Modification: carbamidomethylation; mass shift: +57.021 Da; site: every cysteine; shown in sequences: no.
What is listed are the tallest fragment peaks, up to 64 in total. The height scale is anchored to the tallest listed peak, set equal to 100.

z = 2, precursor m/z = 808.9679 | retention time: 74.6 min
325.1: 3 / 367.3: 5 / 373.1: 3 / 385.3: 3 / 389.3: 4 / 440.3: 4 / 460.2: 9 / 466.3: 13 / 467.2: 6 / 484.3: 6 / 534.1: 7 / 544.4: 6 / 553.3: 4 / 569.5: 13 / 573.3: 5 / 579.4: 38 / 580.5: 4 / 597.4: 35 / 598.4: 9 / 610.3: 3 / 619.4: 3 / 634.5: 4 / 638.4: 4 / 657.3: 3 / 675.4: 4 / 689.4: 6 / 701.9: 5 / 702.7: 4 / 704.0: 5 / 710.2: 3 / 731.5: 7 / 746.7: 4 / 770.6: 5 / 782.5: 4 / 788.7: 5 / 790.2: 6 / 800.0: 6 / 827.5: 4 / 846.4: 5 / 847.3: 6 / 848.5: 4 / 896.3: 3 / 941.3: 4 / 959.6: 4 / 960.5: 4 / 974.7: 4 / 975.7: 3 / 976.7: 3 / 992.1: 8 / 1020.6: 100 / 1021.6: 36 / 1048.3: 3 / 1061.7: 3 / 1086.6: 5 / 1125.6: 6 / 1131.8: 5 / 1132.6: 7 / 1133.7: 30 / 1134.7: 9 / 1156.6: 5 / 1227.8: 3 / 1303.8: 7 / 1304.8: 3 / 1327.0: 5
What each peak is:
466.3 → b5-H2O
484.3 → b5
569.5 → a6
579.4 → b6-H2O
580.5 → b6-H2O isotope
597.4 → b6
598.4 → b6 isotope
689.4 → y7
701.9 → y14++
800.0 → prec-H2O++
1020.6 → y10
1021.6 → y10 isotope
1133.7 → y11
1134.7 → y11 isotope
1156.6 → b11
1303.8 → y13
1304.8 → y13 isotope
Interpretation: TLVGLLPAYLN(+0.98)GLSGK [highly likely]
PTMs: deamidation on N11 | Formula: C75H125N17O22 | Monoisotopic mass: 1615.9185 Da | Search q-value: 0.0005 | Protein: Protein translocase subunit SecA (secA, U1GM93) | Position in protein: 107-122 | Observed mass: 1615.921 Da

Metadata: Sample source (organism): Cutibacterium granulosum DSM 20700. Proteolysis: trypsin. The instrument in this experiment was Orbitrap Fusion Lumos; ions were fragmented by CID. The fragment scans are low resolution (about ±0.5 m/z).